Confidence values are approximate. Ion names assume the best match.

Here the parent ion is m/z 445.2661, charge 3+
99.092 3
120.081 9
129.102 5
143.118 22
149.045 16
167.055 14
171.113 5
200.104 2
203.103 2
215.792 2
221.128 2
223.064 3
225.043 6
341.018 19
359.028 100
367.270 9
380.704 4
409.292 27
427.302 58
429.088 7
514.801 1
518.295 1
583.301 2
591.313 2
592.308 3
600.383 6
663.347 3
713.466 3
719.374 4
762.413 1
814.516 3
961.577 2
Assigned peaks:
a2	143.118
imm F	120.081
y5	600.383
b2	171.113
y1-H2O	129.102
y7	814.516
y6	713.466
y8	961.577
Peptide call: AVTTFTITVRPK, 90%
Modified residues: none | Monoisotopic mass: 1332.7765 Da | Explained intensity: 16% | Backbone bonds with an ion: 5 of 11 | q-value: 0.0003

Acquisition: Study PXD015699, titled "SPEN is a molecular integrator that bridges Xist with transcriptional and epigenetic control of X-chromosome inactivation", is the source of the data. The sample originates from Mus musculus. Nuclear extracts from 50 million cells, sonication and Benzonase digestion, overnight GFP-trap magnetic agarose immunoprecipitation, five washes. Peptides were generated by digestion with trypsin. The measurements used Q Exactive HF-X as the mass spectrometer and HCD for fragmentation.